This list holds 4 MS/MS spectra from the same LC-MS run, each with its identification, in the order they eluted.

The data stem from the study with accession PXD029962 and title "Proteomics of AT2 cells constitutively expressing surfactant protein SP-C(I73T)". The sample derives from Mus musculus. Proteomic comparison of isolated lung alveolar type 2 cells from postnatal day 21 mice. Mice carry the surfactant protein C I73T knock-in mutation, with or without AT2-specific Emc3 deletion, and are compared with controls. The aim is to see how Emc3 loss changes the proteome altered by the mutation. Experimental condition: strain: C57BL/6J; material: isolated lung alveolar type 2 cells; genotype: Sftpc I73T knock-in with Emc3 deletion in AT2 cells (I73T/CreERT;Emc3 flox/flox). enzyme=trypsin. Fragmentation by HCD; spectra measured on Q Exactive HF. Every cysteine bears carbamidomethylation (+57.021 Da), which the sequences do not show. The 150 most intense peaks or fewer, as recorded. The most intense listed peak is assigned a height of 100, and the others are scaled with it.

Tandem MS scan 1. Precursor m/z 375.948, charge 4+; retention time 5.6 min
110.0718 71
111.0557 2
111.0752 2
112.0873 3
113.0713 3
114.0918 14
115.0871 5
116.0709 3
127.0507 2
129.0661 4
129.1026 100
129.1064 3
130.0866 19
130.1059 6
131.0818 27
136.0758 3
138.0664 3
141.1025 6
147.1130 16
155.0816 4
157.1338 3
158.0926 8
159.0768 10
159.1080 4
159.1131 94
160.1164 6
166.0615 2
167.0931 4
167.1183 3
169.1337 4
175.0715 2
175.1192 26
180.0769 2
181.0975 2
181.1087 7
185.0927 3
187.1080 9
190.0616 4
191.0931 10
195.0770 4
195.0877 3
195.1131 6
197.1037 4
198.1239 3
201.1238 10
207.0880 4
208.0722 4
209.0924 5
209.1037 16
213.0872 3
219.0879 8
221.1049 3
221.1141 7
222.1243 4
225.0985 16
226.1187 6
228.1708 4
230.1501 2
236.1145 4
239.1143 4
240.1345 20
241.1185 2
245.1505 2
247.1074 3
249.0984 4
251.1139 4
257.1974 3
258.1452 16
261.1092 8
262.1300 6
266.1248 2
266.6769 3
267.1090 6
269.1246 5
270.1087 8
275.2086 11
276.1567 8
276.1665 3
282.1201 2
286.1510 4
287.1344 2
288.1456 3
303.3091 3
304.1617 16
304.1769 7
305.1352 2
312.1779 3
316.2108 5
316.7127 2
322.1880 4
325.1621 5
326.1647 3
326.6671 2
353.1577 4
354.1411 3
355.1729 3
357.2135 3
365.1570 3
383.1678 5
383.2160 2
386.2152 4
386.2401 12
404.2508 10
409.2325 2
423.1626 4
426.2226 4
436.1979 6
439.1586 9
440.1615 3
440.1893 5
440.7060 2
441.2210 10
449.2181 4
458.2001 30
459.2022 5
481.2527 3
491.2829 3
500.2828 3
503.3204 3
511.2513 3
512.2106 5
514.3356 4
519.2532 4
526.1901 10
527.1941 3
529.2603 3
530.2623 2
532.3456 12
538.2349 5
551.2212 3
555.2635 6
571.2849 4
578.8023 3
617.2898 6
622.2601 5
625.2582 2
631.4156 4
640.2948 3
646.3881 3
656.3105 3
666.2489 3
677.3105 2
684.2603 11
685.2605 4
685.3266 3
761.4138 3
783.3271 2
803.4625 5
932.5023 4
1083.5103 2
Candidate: SVSASHEGDVKEKK
Match confidence: 98%
Alternatives: none
Backbone bonds with an ion: 9 of 13
Neutral mass: 1499.763 Da
Annotated peaks:
mz,ion
110.0718,Imm-H
111.0752,Imm-H iso1
129.1026,y1-H2O
130.0866,y1-NH3
130.1059,y1-H2O iso1
147.1130,y1
159.1131,a2
160.1164,a2 iso1
187.1080,b2
240.1345,int. VSA-H2O
257.1974,y2-H2O
258.1452,int. VSA
266.6769,y4++
275.2086,y2
316.2108,y5++
316.7127,y5++ iso1
354.1411,int. SHE
357.2135,int. VKE
383.1678,int. SASH
386.2401,y3-H2O
404.2508,y3
439.1586,int. HEGD
440.1615,int. HEGD iso1
514.3356,y4-H2O
532.3456,y4
578.8023,y10++
631.4156,y5
803.4625,y7
932.5023,y8

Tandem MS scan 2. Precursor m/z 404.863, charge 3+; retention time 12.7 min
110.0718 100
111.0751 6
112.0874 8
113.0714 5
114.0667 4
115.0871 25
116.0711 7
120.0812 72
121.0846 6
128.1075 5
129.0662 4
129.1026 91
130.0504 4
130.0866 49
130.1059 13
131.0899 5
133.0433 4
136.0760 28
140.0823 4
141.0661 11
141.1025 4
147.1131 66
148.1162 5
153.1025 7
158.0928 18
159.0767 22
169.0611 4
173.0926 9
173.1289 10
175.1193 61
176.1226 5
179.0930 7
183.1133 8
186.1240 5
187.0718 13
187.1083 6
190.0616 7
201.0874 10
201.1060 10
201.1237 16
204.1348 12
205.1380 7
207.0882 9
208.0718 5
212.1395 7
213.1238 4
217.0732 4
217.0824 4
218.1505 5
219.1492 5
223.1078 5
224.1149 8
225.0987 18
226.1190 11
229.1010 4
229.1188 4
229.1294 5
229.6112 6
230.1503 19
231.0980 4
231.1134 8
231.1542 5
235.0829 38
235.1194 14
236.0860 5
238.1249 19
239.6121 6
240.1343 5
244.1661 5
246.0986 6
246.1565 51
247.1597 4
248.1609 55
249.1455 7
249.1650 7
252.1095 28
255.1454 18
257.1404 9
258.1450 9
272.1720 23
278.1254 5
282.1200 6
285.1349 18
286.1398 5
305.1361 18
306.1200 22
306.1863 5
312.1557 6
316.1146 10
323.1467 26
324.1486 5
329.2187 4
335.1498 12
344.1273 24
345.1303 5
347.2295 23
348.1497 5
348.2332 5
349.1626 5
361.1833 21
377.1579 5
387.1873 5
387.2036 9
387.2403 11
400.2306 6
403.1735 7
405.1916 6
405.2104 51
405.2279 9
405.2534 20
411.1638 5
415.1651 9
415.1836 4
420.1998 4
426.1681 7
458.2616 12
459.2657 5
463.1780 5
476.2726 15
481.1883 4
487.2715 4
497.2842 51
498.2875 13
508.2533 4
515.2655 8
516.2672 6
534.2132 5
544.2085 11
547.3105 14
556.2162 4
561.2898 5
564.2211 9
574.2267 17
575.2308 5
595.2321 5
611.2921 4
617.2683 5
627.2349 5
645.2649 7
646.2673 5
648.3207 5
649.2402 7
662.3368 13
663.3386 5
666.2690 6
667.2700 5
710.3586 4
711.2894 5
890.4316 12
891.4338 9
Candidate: ANHPMDAEVTK
Match confidence: 99%
Alternatives: none
Backbone bonds with an ion: 8 of 10
Neutral mass: 1211.567 Da
Annotated peaks:
mz,ion
110.0718,Imm-H
111.0751,Imm-H iso1
116.0711,y2-NH3++
129.1026,y1-H2O
130.0866,y1-NH3
130.1059,y1-H2O iso1
131.0899,y1-NH3 iso1
147.1131,y1
148.1162,y1 iso1
158.0928,a2
169.0611,b2-NH3
230.1503,y2-H2O
231.1542,y2-H2O iso1
248.1609,y2
249.1650,y2 iso1
305.1361,b3-H2O
306.1200,b3-NH3
316.1146,int. DAE
323.1467,b3
324.1486,b3 iso1
329.2187,y3-H2O
344.1273,int. PMD
345.1303,int. PMD iso1
347.2295,y3
348.2332,y3 iso1
349.1626,int. NHP
403.1735,b4-NH3
415.1651,int. PMDA
415.1836,int. DAEV
420.1998,b4
458.2616,y4-H2O
459.2657,y4-H2O iso1
476.2726,y4
481.1883,int. HPMD
534.2132,b5-NH3
544.2085,int. PMDAE
547.3105,y5
649.2402,b6-NH3
662.3368,y6
663.3386,y6 iso1
666.2690,b6
667.2700,b6 iso1
890.4316,y8
891.4338,y8 iso1

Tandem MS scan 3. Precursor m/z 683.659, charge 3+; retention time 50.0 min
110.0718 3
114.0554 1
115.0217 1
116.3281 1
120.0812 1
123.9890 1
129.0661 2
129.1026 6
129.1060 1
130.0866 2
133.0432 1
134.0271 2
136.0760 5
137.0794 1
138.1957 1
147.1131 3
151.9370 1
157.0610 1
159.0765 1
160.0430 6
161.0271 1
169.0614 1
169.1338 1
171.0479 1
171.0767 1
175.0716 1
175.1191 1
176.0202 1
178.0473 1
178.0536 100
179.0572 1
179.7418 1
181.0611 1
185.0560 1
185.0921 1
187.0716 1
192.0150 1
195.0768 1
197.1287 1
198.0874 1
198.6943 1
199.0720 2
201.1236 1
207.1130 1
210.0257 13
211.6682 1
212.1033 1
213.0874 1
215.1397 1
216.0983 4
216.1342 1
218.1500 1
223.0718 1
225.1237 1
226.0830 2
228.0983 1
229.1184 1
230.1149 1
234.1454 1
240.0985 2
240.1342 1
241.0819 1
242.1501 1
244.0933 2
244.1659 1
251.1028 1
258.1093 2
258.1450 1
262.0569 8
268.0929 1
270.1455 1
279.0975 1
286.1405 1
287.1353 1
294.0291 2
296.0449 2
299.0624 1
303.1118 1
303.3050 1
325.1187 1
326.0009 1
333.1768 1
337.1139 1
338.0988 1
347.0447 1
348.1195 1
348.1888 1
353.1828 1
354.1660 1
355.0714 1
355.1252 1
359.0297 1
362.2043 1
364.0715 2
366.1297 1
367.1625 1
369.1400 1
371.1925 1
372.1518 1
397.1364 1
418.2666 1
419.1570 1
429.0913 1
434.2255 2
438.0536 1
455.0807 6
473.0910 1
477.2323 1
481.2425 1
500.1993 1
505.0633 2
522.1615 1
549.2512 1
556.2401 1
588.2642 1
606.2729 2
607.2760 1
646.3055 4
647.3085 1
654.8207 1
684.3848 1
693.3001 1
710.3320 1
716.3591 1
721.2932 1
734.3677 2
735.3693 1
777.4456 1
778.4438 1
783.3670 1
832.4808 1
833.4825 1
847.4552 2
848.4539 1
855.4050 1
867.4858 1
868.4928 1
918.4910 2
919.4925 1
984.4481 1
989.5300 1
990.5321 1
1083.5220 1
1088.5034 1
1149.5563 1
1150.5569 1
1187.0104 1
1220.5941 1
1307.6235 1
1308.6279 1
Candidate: NEQELQSACAALKEENSK
Match confidence: 90%
Alternatives: none
Backbone bonds with an ion: 14 of 17
Neutral mass: 2047.955 Da
Annotated peaks:
mz,ion
129.1026,y1-H2O
130.0866,y1-NH3
133.0432,Imm-C(cam)
147.1131,y1
216.0983,a2
216.1342,y2-H2O
226.0830,b2-H2O
230.1149,y4-H2O++
234.1454,y2
244.0933,b2
348.1888,y3
355.1252,b3-NH3
372.1518,b3
477.2323,y4
588.2642,y5-H2O
606.2729,y5
607.2760,y5 iso1
716.3591,y6-H2O
734.3677,y6
735.3693,y6 iso1
847.4552,y7
848.4539,y7 iso1
918.4910,y8
919.4925,y8 iso1
989.5300,y9
990.5321,y9 iso1
1149.5563,y10
1150.5569,y10 iso1
1220.5941,y11
1307.6235,y12
1308.6279,y12 iso1

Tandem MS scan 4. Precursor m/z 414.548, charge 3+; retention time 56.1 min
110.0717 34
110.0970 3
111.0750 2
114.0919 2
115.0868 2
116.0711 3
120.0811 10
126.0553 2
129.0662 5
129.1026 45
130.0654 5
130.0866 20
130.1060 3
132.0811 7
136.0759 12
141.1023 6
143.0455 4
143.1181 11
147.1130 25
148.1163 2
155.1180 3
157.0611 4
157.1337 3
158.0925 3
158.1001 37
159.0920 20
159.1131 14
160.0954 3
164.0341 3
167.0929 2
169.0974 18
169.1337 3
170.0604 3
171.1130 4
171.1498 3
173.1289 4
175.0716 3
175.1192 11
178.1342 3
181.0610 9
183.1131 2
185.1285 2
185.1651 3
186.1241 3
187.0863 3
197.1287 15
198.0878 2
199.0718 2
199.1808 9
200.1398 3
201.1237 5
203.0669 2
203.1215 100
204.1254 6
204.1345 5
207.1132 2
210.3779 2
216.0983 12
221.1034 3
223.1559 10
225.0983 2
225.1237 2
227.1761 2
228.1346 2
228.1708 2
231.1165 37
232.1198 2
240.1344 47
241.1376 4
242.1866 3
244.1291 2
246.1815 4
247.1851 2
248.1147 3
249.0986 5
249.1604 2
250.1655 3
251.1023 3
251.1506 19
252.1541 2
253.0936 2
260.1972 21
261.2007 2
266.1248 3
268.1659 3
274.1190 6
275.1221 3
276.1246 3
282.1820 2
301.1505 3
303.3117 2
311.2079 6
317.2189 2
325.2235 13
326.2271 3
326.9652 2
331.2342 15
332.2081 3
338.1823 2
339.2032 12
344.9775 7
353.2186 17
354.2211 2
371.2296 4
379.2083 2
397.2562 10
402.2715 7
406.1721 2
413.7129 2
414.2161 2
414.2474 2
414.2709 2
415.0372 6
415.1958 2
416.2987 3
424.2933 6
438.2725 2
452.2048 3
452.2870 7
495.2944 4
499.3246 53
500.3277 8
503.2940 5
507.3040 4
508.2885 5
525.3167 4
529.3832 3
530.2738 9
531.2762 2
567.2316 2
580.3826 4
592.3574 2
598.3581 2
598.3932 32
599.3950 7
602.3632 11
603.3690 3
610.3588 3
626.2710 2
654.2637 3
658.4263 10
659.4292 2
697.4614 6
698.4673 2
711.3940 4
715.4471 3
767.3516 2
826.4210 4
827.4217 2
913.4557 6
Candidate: SQLSDWQHLK
Match confidence: 99%
Alternatives: none
Backbone bonds with an ion: 8 of 9
Neutral mass: 1240.622 Da
Annotated peaks:
mz,ion
110.0717,Imm-H
111.0750,Imm-H iso1
129.1026,y1-H2O
130.0866,y1-NH3
130.1060,y1-H2O iso1
147.1130,y1
148.1163,y1 iso1
159.0920,Imm-W
160.0954,Imm-W iso1
198.0878,b2-H2O
199.0718,b2-NH3
216.0983,b2
242.1866,y2-H2O
260.1972,y2
261.2007,y2 iso1
397.2562,y3
507.3040,y4-H2O
508.2885,y4-NH3
525.3167,y4
711.3940,y5
826.4210,y6
827.4217,y6 iso1
913.4557,y7
Further peaks fit a co-eluting peptide: MVVPAALK, 2+, precursor 414.76. Ions: b2 231.1165, y3 331.2342, y4 402.2715, y5 499.3246, y6 598.3932, y7 697.4614